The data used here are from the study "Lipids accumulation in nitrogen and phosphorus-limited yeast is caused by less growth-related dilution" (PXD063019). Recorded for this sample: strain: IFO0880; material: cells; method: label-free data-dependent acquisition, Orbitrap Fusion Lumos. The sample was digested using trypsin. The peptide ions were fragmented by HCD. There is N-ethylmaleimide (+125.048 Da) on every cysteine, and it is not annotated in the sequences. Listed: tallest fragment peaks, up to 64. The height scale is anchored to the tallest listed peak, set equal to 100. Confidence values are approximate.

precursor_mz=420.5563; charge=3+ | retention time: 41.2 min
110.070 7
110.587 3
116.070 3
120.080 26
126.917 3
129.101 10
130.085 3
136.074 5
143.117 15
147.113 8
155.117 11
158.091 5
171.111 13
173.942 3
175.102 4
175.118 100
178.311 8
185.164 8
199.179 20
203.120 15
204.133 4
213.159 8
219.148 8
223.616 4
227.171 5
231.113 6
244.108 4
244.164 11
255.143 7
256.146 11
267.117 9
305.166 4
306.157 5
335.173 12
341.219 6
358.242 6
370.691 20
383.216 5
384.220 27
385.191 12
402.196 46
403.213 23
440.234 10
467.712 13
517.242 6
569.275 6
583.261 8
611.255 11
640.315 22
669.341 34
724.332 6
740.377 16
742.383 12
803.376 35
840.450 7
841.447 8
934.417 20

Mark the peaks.
| m/z | ion |
|---|---|
| 175.118 | y1 +R |
| 440.234 | y3 +HQ |
| 569.275 | y4 +E |
| 640.315 | y5 +A |
| 803.376 | y6 +Y |
| 402.196 | y6++ |
| 934.417 | y7 +M |
| 467.712 | y7++ |
| 517.242 | y8++ +V |
| 227.171 | b2 +LL |
| 158.091 | y1-NH3 |
| 199.179 | a2 |
| 185.164 | int LV-CO |
| 203.120 | int VM-CO |
| 213.159 | int LV |
| 231.113 | int VM |
| 110.070 | immonium H |
| 136.074 | immonium Y |

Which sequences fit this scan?
LLVMYAEHQR - confident